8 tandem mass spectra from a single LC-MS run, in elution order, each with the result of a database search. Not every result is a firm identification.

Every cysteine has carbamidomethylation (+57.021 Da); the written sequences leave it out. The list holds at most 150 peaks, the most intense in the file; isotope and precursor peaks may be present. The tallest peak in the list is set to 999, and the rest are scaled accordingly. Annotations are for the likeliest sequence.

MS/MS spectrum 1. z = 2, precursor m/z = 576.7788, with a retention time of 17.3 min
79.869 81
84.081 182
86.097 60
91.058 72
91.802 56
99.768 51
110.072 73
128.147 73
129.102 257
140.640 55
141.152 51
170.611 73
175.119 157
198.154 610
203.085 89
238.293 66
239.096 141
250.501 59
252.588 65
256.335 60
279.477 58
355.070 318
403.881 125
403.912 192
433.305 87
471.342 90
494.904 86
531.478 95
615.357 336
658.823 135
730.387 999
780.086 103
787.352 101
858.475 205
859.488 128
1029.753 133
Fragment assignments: y1 = 175.12; y5 = 615.36; y6 = 730.39; y7 = 858.48; imm(K-NH3) = 84.08; imm(L/I) = 86.10
Call: M[+15.9949]M[+15.9949]KDNNLVR
Posterior probability: 0.80
Other candidates: none
Observed mass: 1151.543 Da

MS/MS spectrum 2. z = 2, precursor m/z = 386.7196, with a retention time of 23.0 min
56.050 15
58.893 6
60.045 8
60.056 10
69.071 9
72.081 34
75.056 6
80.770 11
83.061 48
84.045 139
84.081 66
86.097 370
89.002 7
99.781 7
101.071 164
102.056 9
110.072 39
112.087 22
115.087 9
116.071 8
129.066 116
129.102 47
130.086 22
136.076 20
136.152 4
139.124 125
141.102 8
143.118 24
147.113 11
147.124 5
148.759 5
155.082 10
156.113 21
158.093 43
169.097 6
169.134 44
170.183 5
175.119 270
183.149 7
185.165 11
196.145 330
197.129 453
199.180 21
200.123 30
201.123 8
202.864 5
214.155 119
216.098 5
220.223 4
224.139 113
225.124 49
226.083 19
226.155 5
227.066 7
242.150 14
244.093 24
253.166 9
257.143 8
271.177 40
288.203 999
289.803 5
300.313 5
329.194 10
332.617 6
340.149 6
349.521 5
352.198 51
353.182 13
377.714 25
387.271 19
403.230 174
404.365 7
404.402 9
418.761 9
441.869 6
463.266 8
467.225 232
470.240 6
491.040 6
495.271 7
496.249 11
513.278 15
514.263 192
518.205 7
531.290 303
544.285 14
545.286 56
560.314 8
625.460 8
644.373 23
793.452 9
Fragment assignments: none made
Call: none found
Observed mass: 771.425 Da

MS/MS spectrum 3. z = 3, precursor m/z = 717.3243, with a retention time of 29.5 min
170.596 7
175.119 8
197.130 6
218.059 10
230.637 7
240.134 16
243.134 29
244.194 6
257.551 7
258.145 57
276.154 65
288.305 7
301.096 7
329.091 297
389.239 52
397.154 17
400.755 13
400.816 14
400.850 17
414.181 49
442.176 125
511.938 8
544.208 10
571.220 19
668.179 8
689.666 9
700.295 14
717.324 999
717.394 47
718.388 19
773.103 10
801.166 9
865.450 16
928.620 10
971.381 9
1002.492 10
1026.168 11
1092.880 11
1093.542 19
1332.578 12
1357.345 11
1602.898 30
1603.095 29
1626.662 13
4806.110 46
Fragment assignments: none made
Call: unassigned
Observed mass: 2148.951 Da

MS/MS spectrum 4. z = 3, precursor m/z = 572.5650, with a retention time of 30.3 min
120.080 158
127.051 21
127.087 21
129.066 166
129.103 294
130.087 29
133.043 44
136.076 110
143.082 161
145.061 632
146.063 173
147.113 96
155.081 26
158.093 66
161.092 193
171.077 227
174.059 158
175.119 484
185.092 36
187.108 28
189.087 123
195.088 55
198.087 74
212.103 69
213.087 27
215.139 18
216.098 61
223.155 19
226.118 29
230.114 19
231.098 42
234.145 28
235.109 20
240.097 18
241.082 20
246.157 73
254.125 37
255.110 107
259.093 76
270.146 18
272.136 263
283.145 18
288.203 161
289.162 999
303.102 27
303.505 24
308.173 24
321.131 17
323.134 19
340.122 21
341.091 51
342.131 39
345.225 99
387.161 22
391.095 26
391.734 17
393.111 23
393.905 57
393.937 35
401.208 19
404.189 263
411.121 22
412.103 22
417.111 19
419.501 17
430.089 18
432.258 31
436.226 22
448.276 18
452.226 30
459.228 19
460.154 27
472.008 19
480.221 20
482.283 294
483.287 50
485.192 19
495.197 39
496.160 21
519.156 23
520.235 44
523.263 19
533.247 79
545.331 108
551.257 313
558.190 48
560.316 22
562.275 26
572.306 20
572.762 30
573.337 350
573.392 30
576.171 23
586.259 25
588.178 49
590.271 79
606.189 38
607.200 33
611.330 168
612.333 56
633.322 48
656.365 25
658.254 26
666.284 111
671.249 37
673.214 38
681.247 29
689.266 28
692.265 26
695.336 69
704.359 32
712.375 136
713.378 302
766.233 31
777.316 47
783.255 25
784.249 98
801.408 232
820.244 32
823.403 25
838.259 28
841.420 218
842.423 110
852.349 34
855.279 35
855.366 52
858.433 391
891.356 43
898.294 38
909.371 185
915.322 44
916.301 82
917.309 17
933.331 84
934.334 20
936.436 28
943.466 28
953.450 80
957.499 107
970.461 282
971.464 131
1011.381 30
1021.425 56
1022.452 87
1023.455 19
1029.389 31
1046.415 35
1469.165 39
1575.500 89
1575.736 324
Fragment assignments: none made
Call: unknown
Observed mass: 1714.673 Da

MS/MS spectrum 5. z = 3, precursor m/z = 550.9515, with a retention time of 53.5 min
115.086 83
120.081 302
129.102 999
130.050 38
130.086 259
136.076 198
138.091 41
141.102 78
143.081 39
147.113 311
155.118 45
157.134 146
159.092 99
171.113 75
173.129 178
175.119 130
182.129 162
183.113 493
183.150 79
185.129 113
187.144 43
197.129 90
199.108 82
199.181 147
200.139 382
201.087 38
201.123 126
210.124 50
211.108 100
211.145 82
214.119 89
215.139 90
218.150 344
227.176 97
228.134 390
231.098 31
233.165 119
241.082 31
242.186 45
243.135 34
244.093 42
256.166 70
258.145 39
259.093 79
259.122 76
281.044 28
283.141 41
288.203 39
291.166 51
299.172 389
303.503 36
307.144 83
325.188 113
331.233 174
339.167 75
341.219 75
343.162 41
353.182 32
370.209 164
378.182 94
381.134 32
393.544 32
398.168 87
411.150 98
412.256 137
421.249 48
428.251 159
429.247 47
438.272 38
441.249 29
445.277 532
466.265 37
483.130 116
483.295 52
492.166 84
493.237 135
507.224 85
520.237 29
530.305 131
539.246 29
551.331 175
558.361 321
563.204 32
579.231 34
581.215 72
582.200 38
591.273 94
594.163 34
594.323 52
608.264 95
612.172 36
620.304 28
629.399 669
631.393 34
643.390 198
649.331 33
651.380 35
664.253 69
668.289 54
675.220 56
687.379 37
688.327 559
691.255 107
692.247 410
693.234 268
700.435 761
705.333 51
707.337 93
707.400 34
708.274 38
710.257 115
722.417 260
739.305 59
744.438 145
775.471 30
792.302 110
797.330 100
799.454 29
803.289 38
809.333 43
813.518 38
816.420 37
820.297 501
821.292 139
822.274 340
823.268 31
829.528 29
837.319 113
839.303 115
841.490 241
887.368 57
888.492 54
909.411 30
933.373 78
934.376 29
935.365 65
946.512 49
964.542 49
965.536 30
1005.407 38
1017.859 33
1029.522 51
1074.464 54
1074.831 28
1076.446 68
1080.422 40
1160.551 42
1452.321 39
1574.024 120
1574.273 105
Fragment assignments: none made
Call: unidentified
Observed mass: 1649.833 Da

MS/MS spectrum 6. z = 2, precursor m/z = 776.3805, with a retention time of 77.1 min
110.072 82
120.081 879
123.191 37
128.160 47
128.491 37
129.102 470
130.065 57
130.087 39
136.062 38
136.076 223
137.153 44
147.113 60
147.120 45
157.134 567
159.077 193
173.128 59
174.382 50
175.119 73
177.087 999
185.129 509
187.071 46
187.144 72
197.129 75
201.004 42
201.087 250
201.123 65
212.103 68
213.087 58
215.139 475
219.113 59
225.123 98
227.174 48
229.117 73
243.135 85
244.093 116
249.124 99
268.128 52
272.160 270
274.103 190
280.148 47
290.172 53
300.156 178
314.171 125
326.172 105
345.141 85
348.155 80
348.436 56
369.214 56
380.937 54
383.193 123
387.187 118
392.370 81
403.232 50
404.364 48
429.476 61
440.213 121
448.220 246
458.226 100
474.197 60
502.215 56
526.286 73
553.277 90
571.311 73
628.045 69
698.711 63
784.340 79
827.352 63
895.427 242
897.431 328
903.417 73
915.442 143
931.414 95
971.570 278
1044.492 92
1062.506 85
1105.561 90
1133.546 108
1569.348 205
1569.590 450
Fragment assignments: none made
Call: unknown
Observed mass: 1550.746 Da

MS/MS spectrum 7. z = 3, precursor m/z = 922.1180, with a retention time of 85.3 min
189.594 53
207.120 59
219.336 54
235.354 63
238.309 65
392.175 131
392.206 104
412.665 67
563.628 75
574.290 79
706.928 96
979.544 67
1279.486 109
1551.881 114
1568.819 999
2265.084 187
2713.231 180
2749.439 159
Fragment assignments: none made
Call: unknown
Observed mass: 2763.332 Da

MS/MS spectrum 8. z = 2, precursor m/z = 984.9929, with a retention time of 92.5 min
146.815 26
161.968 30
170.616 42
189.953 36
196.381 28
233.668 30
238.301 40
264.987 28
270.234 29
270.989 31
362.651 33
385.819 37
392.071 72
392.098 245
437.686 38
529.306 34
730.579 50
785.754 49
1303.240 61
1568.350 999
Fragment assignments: none made
Call: no peptide assigned
Observed mass: 1967.971 Da

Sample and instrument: Species sampled: Schistosoma mansoni. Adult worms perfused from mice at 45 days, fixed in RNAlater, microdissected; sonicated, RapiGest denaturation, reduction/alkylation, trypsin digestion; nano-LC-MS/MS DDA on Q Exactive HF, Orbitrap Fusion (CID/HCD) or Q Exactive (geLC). Experimental condition: material: esophageal fragment; time: adult, 45 days after mouse infection. Proteins were subjected to digestion with trypsin.